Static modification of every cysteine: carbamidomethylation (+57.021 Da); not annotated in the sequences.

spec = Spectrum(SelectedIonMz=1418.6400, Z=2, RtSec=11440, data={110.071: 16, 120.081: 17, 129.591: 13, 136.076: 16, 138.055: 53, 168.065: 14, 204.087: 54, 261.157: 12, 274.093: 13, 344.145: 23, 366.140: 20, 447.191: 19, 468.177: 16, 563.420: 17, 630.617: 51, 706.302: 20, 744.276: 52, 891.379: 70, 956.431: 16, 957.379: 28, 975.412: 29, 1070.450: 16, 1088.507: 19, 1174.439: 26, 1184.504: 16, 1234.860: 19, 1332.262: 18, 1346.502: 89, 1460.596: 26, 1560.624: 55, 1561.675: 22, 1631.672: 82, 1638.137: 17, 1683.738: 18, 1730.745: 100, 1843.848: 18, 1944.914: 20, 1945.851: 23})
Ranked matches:
1) DDLFNTNATIVATLTAACAQHCPEAM via the M+1 peak: strong
Chemical formula: C118H187N33O42S3; Matched intensity: 53%; Species: Homo sapiens
Peak annotations: y16 (1730.745), y12 (1346.502), y15 (1631.672), b8 (891.379), y6 (744.276), b9-NH3 (975.412), y10 (1174.439), b3 (344.145), y18 (1944.914), b6 (706.302), b10-NH3 (1088.507), y4 (447.191), y17 (1843.848), imm F (120.081), imm H (110.071), int LF (261.157)

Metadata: The sample comes from Homo sapiens. Sample details: material: formalin-fixed paraffin-embedded tumor tissue; clinical group: diffuse large B-cell lymphoma; mixed: patient tumor and super-SILAC cell line standard; extract: tryptic peptides, strong anion exchange fractionation. The method of fragmentation was HCD.